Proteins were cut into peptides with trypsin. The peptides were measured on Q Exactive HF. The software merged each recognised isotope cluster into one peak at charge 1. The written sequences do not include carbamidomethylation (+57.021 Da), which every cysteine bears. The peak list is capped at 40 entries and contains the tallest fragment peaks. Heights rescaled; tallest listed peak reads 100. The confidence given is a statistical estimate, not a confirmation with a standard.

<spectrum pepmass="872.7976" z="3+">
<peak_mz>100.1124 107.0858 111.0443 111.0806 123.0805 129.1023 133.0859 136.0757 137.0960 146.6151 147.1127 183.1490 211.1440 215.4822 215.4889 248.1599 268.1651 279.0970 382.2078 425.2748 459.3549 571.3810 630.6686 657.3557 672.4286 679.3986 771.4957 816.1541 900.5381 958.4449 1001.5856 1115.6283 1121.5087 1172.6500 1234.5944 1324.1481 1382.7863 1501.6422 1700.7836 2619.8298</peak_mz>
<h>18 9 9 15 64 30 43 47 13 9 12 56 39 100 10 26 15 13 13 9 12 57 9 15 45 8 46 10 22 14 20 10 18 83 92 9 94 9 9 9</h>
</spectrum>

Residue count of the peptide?
25 residues in total.

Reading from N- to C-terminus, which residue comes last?
Lysine, K.

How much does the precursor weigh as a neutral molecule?
By the relation M = (m/z − 1.00728) × 3, M is 2615.371 Da.

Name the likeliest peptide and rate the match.
AKGGETLGEDYLPLGNTEVTPIITK, 99%

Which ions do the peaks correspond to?
m/z 129.1023: y1-H2O
m/z 136.0757: imm(Y)
m/z 147.1127: y1
m/z 183.1490: internal LP-CO
m/z 211.1440: internal LP
m/z 248.1599: y2
m/z 268.1651: internal PLG
m/z 279.0970: internal DY
m/z 382.2078: internal PLGN
m/z 425.2748: internal TPII
m/z 571.3810: y5
m/z 657.3557: b7
m/z 672.4286: y6
m/z 771.4957: y7
m/z 900.5381: y8
m/z 958.4449: b10
m/z 1001.5856: y9
m/z 1115.6283: y10
m/z 1121.5087: b11
m/z 1172.6500: y11
m/z 1234.5944: b12
m/z 1382.7863: y13

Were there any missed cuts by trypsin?
1; cleavage was missed after K2.

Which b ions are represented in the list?
b7, b10, b11 and b12.

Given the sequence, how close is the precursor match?
+0.6 ppm, based on a calculated m/z of 872.7971.